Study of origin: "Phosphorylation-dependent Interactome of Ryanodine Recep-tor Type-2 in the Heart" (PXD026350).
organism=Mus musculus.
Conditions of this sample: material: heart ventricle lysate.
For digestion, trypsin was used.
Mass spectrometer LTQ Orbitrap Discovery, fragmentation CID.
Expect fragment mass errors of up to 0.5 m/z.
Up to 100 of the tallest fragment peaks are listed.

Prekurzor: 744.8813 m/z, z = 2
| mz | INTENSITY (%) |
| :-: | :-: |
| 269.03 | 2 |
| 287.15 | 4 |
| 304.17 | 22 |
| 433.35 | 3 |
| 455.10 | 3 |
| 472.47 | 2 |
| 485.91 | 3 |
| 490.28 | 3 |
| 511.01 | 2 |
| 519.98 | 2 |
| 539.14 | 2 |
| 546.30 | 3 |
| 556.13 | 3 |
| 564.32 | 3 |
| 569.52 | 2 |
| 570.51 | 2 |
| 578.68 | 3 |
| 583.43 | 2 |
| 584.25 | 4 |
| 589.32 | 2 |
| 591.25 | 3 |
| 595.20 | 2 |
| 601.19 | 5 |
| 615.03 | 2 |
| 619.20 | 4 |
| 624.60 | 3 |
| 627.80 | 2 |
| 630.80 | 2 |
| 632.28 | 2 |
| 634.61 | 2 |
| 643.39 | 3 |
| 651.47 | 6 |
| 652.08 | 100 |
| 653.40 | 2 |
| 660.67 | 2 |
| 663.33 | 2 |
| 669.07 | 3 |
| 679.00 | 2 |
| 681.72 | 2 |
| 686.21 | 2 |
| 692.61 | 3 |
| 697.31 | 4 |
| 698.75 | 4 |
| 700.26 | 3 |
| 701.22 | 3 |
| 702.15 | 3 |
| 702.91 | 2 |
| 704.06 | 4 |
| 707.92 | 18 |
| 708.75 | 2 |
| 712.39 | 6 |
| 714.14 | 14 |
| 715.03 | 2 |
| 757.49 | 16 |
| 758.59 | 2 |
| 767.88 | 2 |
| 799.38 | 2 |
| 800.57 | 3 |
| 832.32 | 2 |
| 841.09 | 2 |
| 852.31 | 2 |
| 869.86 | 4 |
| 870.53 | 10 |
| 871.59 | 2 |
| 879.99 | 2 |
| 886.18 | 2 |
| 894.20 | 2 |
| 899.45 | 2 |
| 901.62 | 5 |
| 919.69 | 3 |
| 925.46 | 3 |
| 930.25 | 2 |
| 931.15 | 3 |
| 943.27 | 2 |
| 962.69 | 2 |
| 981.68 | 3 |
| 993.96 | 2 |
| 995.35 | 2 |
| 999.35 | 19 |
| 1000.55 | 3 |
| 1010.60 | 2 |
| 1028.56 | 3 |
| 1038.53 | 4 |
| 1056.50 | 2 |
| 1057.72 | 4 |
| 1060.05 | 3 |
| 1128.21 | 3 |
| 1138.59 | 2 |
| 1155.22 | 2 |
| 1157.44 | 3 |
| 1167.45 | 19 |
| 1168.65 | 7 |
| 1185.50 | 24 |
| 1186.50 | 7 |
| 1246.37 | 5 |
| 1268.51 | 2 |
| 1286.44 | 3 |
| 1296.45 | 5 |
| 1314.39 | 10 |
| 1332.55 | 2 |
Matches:
  [+57.0215]-EFRELPNIEER | highly likely
Modifications: carbamidomethylation on the N-terminus
Formula: C64H101N19O22
Monoisotopic mass: 1487.7369 Da
Matched intensity: 57%
Cleavages seen: 8 of 10
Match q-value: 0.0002
Measured neutral mass: 1487.748 Da
Peak labels:
- y2-17, 287.15
- y2, 304.17
- b3, 490.28
- y4, 546.30
- a4, 591.25
- b4-18, 601.19
- b4, 619.20
- y10^2, 652.08
- b5-18, 714.14
- b5-18+i, 715.03
- y6, 757.49
- y6+i, 758.59
- y7, 870.53
- y7+i, 871.59
- b7-18, 925.46
- y8, 999.35
- y8+i, 1000.55
- b8-18, 1038.53
- b8, 1056.50
- y9-17, 1138.59
- b9-18, 1167.45
- b9, 1185.50
- b9+i, 1186.50
- b10-18, 1296.45
- b10, 1314.39